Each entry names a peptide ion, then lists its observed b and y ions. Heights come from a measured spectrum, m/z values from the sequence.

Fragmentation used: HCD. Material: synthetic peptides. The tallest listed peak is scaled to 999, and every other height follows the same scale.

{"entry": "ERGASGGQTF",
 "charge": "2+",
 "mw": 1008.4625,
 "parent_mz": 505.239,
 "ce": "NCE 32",
 "ions": [[166.086,619,"y1"],[267.134,470,"y2"],[286.151,40,"b2"],[308.146,60,"b7^2"],[372.175,30,"b8^2"],[414.210,90,"b4"],[422.699,100,"b9^2"],[501.242,150,"b5"],[558.263,220,"b6"],[615.284,589,"b7"],[743.343,999,"b8"],[844.391,230,"b9"]]}

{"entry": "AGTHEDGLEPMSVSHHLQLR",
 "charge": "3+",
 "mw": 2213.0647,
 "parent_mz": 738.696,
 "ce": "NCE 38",
 "ions": [[129.066,93,"b2"],[175.119,813,"y1"],[288.203,70,"y2"],[333.706,209,"y5^2"],[367.172,232,"b4"],[402.235,232,"y6^2"],[416.262,279,"y3"],[496.215,209,"b5"],[529.346,604,"y4"],[538.802,93,"y9^2"],[611.242,116,"b6"],[652.848,395,"y11^2"],[666.405,999,"y5"],[668.263,232,"b7"],[781.348,325,"b8"],[803.464,441,"y6"],[890.495,813,"y7"],[910.390,697,"b9"],[989.564,232,"y8"],[1076.596,441,"y9"],[1207.636,256,"y10"],[1304.689,418,"y11"]]}

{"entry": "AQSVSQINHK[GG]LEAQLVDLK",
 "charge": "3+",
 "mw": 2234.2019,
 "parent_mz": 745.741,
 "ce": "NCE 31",
 "ions": [[147.113,100,"y1"],[200.103,480,"b2"],[260.197,170,"y2"],[287.135,130,"b3"],[375.224,130,"y3"],[386.203,10,"b4"],[474.292,50,"y4"],[587.376,40,"y5"],[604.313,20,"b10^2"],[660.855,10,"b11^2"],[704.401,60,"y11^2"],[714.378,20,"b7"],[715.435,30,"y6"],[725.376,30,"b12^2"],[761.423,90,"y12^2"],[786.472,70,"y7"],[817.965,80,"y13^2"],[881.466,10,"b15^2"],[881.994,60,"y14^2"],[915.515,90,"y8"],[925.510,519,"y15^2"],[931.000,10,"b16^2"],[965.480,20,"b9"],[975.044,230,"y16^2"],[988.513,20,"b17^2"],[1018.560,999,"y17^2"],[1028.599,60,"y9"],[1270.737,30,"y10"],[1521.838,10,"y12"]]}

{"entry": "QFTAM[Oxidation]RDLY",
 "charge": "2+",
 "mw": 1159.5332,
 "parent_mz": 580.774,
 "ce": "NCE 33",
 "ions": [[182.081,656,"y1"],[276.134,203,"b2"],[295.165,94,"y2"],[377.182,62,"b3"],[392.687,250,"y6^2"],[433.695,16,"b7^2"],[566.293,343,"y4"],[713.329,437,"y5"],[784.366,562,"y6"],[866.383,47,"b7"],[885.413,999,"y7"],[979.467,31,"b8"],[1032.482,140,"y8"]]}

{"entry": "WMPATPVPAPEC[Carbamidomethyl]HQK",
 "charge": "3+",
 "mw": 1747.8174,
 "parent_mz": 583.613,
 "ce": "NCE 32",
 "ions": [[147.113,40,"y1"],[275.171,20,"y2"],[318.127,140,"b2"],[399.682,410,"y6^2"],[412.230,50,"y3"],[415.180,10,"b3"],[435.200,30,"y7^2"],[483.727,500,"y8^2"],[533.261,30,"y9^2"],[572.261,100,"y4"],[581.787,100,"y10^2"],[587.265,60,"b5"],[632.311,110,"y11^2"],[684.317,30,"b6"],[701.304,40,"y5"],[716.356,150,"y13^2"],[783.386,30,"b7"],[798.356,679,"y6"],[869.393,100,"y7"],[966.446,999,"y8"],[1065.515,40,"y9"],[1162.567,270,"y10"],[1263.615,20,"y11"]]}

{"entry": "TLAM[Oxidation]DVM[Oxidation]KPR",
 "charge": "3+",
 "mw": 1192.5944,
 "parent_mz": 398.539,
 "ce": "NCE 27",
 "ions": [[175.119,20,"y1"],[215.139,172,"b2"],[272.172,151,"y2"],[274.155,10,"y4^2"],[323.689,50,"y5^2"],[381.202,81,"y6^2"],[400.267,81,"y3"],[454.720,232,"y7^2"],[490.239,999,"y8^2"],[546.781,121,"y9^2"],[547.302,161,"y4"],[646.370,61,"y5"],[761.397,182,"y6"],[908.433,10,"y7"]]}

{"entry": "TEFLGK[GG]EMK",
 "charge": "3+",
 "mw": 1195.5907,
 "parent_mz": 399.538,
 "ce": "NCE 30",
 "ions": [[147.113,410,"y1"],[204.102,90,"y3^2"],[231.098,769,"b2"],[278.153,320,"y2"],[325.171,130,"y4^2"],[353.681,60,"y5^2"],[378.166,170,"b3"],[407.196,220,"y3"],[410.223,70,"y6^2"],[491.250,40,"b4"],[649.334,779,"y4"],[706.355,999,"y5"],[819.439,300,"y6"]]}

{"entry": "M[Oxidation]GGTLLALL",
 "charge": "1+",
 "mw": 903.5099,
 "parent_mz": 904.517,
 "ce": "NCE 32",
 "ions": [[205.064,348,"b2"],[245.186,145,"y2"],[262.086,261,"b3"],[316.223,29,"y3"],[363.133,854,"b4"],[476.217,999,"b5"],[589.301,622,"b6"],[660.339,796,"b7"],[773.423,203,"b8"]]}

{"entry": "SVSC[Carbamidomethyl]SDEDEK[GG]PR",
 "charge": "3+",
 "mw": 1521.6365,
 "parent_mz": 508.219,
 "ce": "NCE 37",
 "ions": [[175.119,160,"y1"],[187.108,400,"b2"],[257.658,10,"y3^2"],[272.172,999,"y2"],[274.140,40,"b3"],[514.310,370,"y3"],[545.244,10,"y8^2"],[625.259,20,"y9^2"],[643.352,420,"y4"],[758.379,360,"y5"],[887.422,230,"y6"],[1002.449,240,"y7"],[1089.481,569,"y8"]]}

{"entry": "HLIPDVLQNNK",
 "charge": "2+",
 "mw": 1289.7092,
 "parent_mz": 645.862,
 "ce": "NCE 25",
 "ions": [[147.113,20,"y1"],[251.150,639,"b2"],[261.156,20,"y2"],[364.234,559,"b3"],[375.199,20,"y3"],[464.248,20,"y8^2"],[503.257,30,"y4"],[616.341,60,"y5"],[675.382,30,"b6"],[715.410,60,"y6"],[788.466,30,"b7"],[916.525,50,"b8"],[927.489,999,"y8"],[1040.573,569,"y9"],[1144.611,30,"b10"],[1153.658,120,"y10"]]}

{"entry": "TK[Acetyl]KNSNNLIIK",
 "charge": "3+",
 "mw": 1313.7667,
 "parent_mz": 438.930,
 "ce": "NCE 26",
 "ions": [[147.113,999,"y1"],[243.686,30,"y4^2"],[257.653,90,"b4^2"],[260.197,959,"y2"],[301.169,160,"b5^2"],[358.190,180,"b6^2"],[373.281,939,"y3"],[400.255,110,"b3"],[401.245,30,"y7^2"],[415.212,330,"b7^2"],[471.754,190,"b8^2"],[486.365,619,"y4"],[514.298,150,"b4"],[528.296,30,"b9^2"],[600.408,669,"y5"],[601.330,120,"b5"],[607.367,200,"y10^2"],[714.451,180,"y6"],[715.373,70,"b6"],[801.483,120,"y7"],[829.416,330,"b7"],[942.500,110,"b8"],[1055.584,50,"b9"]]}